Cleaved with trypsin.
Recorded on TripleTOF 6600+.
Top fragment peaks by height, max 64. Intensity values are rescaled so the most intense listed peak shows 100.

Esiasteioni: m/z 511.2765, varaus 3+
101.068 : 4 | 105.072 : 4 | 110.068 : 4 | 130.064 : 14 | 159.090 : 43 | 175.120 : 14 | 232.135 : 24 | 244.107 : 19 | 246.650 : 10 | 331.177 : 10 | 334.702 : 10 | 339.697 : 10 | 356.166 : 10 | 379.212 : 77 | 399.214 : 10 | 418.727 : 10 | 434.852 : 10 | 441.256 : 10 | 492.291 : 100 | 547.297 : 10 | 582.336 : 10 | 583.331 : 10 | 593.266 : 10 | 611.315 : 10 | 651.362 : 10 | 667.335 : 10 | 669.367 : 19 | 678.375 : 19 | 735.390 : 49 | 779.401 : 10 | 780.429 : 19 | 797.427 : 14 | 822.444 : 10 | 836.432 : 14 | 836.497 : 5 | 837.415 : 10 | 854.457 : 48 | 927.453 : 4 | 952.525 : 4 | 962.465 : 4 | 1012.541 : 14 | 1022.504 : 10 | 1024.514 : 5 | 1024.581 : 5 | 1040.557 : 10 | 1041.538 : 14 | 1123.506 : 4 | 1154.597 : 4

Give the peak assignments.
ion	m/z
y1 +R	175.120
y3 +FG	379.212
y4 +L	492.291
y4++	246.650
y5 +W	678.375
y6 +G	735.390
b3 +FAH	356.166
b5 +LL	582.336
b6 +S	669.367
b7 +Q	797.427
b7++	399.214
b8 +G	854.457
y5-NH3++	331.177
b6-H2O	651.362
b8-H2O	836.432
b8-NH3	837.415
b8-H2O++	418.727
b9-H2O	1022.504
int. GW	244.107
Imm-H	110.068
Imm-W	159.090

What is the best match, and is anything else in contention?
FAHLLSQGWLFGR
Estimated confidence: very strong

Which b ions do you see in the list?
b3, b5, b6, b7 and b8.

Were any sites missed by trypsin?
It has none.